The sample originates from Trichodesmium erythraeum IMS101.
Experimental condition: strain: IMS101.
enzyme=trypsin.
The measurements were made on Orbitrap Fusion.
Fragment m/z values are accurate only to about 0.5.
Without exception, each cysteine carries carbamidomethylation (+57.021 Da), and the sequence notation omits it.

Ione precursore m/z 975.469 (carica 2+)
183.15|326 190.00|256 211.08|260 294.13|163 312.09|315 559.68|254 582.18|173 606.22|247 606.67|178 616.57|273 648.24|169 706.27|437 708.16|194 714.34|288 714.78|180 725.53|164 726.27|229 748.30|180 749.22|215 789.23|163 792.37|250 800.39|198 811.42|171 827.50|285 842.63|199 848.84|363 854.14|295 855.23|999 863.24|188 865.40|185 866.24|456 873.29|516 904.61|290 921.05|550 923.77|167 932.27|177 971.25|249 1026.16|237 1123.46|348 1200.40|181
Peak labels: y2 +NG = 190.00 | y8 = 855.23 | y11 +PNG = 1123.46 | y18^2 = 932.27 | b8 = 827.50
Match: SEPLTANNPNGHTQLSVNG - 0.90
Modifications: none; Theoretical neutral mass: 1948.9239 Da; Bond coverage: 4 of 18; From protein: Cytochrome c oxidase subunit 1 (Tery_0277, Q119R5)